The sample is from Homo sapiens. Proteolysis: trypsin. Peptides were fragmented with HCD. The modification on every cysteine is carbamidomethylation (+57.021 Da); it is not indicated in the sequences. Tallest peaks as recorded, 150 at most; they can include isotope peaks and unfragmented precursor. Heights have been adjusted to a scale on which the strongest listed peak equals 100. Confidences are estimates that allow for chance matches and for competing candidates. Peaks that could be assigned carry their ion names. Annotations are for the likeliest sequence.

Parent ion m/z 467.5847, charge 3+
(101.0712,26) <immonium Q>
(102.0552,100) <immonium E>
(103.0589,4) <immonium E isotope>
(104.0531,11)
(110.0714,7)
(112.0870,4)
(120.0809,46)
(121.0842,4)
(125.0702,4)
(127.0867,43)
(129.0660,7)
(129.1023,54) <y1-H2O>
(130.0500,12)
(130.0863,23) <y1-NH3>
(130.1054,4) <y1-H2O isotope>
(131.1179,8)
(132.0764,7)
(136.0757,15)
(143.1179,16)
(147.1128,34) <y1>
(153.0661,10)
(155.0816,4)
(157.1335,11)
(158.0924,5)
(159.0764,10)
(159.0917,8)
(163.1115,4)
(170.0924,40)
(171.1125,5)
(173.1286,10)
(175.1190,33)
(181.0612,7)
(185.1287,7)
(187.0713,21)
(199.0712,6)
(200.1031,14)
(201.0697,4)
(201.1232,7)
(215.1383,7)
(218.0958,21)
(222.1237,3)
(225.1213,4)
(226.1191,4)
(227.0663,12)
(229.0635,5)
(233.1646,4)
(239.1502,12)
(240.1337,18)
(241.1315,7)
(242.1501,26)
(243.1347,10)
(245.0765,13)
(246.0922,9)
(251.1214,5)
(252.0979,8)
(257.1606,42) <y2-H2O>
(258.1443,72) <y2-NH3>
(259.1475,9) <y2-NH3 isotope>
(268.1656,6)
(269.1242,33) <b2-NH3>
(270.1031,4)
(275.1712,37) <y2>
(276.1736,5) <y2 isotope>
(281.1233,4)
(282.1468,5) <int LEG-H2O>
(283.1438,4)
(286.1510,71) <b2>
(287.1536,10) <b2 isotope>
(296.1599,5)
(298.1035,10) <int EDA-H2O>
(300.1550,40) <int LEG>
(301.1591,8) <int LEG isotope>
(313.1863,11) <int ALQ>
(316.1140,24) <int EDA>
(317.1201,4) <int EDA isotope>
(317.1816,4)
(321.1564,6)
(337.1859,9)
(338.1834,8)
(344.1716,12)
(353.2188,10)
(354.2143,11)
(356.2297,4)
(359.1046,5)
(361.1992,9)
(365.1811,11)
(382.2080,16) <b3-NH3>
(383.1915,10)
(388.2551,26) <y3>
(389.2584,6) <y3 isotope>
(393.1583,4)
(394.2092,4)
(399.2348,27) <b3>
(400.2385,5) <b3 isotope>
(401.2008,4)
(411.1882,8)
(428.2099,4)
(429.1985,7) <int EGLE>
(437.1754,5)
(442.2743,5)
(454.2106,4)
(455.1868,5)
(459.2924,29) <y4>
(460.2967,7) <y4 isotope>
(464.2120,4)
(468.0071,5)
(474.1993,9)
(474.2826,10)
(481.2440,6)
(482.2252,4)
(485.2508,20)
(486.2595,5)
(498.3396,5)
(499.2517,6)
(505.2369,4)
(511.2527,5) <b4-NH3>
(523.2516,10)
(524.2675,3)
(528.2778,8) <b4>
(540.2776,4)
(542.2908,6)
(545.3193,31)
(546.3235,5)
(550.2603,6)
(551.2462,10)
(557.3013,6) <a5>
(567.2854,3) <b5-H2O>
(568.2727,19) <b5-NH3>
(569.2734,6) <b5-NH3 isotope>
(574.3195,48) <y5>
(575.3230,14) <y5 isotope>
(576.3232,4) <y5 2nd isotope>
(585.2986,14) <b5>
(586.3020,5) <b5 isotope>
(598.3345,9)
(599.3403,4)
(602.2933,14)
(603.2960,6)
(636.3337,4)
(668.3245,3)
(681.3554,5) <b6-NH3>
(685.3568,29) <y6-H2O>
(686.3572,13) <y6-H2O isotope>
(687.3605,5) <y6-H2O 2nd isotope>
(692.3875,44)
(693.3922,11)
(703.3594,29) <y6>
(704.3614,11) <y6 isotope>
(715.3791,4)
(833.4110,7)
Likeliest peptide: (carb)-NKLEGLEDALQK
Posterior probability: 99%
PTMs: carbamylation on the N-terminus | Monoisotopic mass: 1399.7307 Da | Mass error: +1.1 ppm | Share of listed intensity explained: 50% | Backbone bonds with an ion: 10 of 11 | Neutral mass: 1399.732 Da | Order taken from the database: N1-K2